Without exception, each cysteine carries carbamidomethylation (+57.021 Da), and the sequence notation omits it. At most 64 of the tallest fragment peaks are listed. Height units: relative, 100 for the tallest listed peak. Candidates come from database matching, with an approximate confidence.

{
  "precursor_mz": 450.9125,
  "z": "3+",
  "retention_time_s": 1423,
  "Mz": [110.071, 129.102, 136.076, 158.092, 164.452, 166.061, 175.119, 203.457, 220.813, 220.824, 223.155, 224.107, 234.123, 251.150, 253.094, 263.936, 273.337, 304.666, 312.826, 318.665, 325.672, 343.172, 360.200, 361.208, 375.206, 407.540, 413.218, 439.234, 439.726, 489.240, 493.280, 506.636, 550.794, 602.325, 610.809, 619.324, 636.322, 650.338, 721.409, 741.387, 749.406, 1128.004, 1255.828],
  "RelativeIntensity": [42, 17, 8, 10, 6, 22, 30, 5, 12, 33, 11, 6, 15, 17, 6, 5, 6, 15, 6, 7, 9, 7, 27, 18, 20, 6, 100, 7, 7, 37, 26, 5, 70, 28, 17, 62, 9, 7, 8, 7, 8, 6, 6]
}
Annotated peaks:
  175.119 y1
  360.200 y3
  489.240 y4
  602.325 y5
  493.280 y9 2+
  550.794 y10 2+
  619.324 y11 2+
  413.218 y11 3+
  251.150 b2
  650.338 b6
  325.672 b6 2+
  749.406 b7
  375.206 b7 2+
  158.092 y1-NH3
  343.172 y3-NH3
  741.387 y7-NH3
  610.809 y11-NH3 2+
  223.155 a2
  721.409 a7
  253.094 internal HD
  110.071 immonium H
Peptide call: LHDRAGVLENAR (0.99)
Chemical formula: C56H95N21O18; Precursor error: -0.5 ppm; Share of listed intensity explained: 71%; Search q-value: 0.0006

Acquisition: enzyme=trypsin. Spectra were recorded on Q Exactive using HCD fragmentation.